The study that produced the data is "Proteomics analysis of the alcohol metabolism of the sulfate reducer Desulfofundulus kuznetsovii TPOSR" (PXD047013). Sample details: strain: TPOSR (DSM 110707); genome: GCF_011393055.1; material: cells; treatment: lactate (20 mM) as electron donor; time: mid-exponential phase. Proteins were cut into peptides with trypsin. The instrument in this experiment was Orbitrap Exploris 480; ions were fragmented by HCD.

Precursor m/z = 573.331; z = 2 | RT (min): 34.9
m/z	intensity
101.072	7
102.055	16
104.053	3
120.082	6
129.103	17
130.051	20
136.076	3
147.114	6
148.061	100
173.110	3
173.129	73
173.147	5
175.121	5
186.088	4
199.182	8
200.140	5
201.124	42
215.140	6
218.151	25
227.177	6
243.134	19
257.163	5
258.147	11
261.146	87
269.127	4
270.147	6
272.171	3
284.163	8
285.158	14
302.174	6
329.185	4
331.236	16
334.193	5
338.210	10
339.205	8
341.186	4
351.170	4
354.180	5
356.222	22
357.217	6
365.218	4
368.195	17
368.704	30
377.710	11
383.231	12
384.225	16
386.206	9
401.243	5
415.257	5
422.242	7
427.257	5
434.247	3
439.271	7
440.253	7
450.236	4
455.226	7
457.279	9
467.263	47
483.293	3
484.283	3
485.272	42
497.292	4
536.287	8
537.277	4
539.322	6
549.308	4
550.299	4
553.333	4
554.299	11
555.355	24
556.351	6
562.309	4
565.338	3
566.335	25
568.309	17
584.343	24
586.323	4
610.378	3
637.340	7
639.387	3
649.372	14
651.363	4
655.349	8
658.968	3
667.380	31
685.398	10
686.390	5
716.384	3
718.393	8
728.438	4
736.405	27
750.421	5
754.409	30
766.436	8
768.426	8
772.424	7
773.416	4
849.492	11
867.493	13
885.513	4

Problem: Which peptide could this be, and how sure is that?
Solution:
- TVGAGVVTSIIE	0.90

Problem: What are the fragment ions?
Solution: 148.061 y1, 261.146 y2, 173.129 a2, 467.263 b6-18, 201.124 b2, 485.272 b6, 667.380 b8-18, 754.409 b9-18, 566.335 b7-18, 584.343 b7, 356.222 y3-18, 130.051 y1-18, 243.134 y2-18, 368.195 b5-18, 102.055 E immonium, 285.158 int. VGAG, 867.493 b10-18, 258.147 b3, 685.398 b8, 457.279 a6, 386.206 b5, 284.163 int. TSI-18, 199.182 int. II-28, 772.424 b9, 227.177 int. II, 556.351 a7, 302.174 int. TSI, 357.217 int. GVVT, 401.243 int. VTSI, 415.257 int. TSII, 329.185 b4, 885.513 b10, 562.309 y5, 186.088 int. GAG

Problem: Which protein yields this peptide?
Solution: Elongation factor Tu (tuf, A0A6N7ILQ5, Desulfofundulus thermobenzoicus), residues 389 to 400; the same sequence is also encoded elsewhere (other genes: 1).

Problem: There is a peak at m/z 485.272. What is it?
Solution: The ion observed at m/z 485.272 is b6. It represents the first 6 residues (TVGAGV), charge 1+.

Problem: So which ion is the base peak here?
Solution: m/z 148.061 is identified as y1, representing the last residue (E), charge 1+.